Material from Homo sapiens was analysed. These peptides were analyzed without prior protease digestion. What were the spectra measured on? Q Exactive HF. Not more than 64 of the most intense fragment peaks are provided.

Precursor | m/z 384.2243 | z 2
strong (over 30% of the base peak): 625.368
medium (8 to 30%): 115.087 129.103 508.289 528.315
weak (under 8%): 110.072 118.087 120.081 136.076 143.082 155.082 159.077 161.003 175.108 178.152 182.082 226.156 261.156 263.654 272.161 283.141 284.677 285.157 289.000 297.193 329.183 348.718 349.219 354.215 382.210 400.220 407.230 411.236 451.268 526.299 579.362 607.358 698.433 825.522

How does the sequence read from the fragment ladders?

Precursor: m/z 384.2243; charge: 2+; neutral mass: 766.434 Da.

y-ion ladder, read starting at the C-terminus, from H2O plus a proton (19.018):
y1 118.087: +99.069 = V
y2 175.108: +57.021 = G
y3 272.161: +97.053 = P
y4 329.183: +57.022 = G
y5 400.220: +71.037 = A
y6 528.315: +128.095 = K
y7 625.368: +97.053 = P
From the end of the y ladder to the whole peptide (MH+): 142.07 = a gap consistent with A + A

So far the sequence reads (142.07 Da)PKAGPGV, with masses in place of the unread parts.

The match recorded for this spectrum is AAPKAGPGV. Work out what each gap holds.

142.07: AA, 142.074 by calculation
Peptide mass: 766.434 Da (calculated).

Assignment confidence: probable
Other contenders: AAPKQPVG - outside chance
Assigned peaks (first sequence):
a2: 115.087
y1: 118.087
b2: 143.082
internal GP: 155.082
y2: 175.108
internal PK: 226.156
y3: 272.161
internal AGPG: 283.141
internal APK: 297.193
y4: 329.183
internal PKAG: 354.215
y5: 400.220
internal PKAGP: 451.268
internal PKAGPG: 508.289
y6: 528.315
y7: 625.368